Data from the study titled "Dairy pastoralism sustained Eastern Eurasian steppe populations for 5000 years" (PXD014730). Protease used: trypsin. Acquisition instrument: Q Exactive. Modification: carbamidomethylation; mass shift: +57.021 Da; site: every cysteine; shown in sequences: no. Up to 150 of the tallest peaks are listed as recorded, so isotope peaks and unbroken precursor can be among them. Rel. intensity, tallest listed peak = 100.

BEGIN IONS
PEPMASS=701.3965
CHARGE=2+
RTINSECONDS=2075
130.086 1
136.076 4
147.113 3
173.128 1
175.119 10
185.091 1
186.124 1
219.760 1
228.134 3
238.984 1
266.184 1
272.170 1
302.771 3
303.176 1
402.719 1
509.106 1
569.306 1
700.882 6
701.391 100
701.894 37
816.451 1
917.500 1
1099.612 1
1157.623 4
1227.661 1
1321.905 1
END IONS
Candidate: VQTRTQ(+0.98)IASLQR - 75%
Neutral mass: 1400.778 Da
Fragment matches:
175.119,y1+
303.176,y2+
816.451,y7+
917.500,y8+
228.134,b2+
1099.612,b10+
1227.661,b11+
1157.623,y10-NH3+
569.306,b5-NH3+
701.391,precursor++
701.894,precursor++ isotope